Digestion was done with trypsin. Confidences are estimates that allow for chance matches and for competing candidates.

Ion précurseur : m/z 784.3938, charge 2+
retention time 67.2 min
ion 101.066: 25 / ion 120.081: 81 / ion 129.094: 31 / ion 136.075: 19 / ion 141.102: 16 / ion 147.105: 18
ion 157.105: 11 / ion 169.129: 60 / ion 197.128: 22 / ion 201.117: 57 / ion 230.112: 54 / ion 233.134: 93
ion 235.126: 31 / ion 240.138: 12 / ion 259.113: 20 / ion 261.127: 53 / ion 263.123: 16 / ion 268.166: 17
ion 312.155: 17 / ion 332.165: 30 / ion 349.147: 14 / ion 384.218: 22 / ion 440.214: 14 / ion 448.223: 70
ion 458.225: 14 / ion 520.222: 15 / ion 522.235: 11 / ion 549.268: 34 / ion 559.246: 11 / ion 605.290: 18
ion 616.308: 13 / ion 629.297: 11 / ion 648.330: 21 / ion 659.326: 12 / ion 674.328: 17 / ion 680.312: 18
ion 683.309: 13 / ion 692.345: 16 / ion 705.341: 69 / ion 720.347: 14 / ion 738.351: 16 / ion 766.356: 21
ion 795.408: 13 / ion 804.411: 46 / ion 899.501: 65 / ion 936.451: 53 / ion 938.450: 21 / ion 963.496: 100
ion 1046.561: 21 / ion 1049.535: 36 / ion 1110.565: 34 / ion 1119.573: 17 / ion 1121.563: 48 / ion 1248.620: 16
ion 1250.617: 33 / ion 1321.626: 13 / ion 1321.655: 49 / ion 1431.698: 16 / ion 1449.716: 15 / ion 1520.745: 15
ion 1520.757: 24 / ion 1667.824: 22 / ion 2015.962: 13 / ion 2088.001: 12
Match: DLTQFPAFVTPM[+15.9949]GK
Posterior probability: 40%
Next best: DITQFPAFVTPM[+15.9949]GK (prob. 40%); DLTQFPAFVTP[+15.9949]MGK (prob. 5%)
Explained peaks (top candidate): imm. F (120.081); b3-H2O (312.155); b4-H2O (440.214); y4 (448.223); b4 (458.225); y5 (549.268); b5 (605.290); y6 (648.330); y7 (795.408); y9-CH4SO (899.501); y9 (963.496); y10-CH4SO (1046.561); y10 (1110.565); y12-H2O (1321.655)